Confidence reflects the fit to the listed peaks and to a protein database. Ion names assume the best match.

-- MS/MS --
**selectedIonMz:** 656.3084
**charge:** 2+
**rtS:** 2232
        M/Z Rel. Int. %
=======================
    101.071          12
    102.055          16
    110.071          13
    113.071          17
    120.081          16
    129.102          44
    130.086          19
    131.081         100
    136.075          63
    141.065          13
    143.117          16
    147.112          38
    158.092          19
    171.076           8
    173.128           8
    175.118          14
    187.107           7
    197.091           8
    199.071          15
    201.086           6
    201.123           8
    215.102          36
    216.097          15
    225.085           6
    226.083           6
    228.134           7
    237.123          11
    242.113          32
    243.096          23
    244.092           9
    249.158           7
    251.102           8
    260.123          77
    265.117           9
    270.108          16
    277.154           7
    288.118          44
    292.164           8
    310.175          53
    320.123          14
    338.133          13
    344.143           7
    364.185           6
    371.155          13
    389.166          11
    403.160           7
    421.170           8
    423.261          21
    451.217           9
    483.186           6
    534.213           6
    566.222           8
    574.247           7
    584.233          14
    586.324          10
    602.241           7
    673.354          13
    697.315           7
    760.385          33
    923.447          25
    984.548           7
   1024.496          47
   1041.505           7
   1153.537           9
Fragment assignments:
- 102.055: imm(E)
- 129.102: y1-H2O
- 130.086: y1-NH3
- 131.081: a1
- 136.075: imm(Y)
- 147.112: y1
- 237.123: int(TY-CO)
- 249.158: int(YI-CO)
- 251.102: int(YS)
- 260.123: a2
- 265.117: int(TY)
- 270.108: b2-H2O
- 277.154: int(YI)
- 288.118: b2
- 292.164: y2-H2O
- 310.175: y2
- 320.123: int(YSS-H2O)
- 338.133: int(YSS)
- 364.185: int(SYI)
- 371.155: b3-H2O
- 389.166: b3
- 423.261: y3
- 451.217: int(SSYI)
- 534.213: b4-H2O
- 586.324: y4
- 673.354: y5
- 760.385: y6
- 923.447: y7
- 1024.496: y8
- 1153.537: y9
Peptide: [+57.0215]-TETYSSYIYK, 80%; alternatively TE[+57.0215]TYSSYIYK, 5%
Localization is not certain.
Protein: Histone H2B (PTTT1_LOCUS53514, A0A8J9X8R4); Neutral mass: 1310.602 Da

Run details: Source organism: Phaeodactylum tricornutum. The digesting enzyme was trypsin. Spectra were acquired on Q Exactive Plus.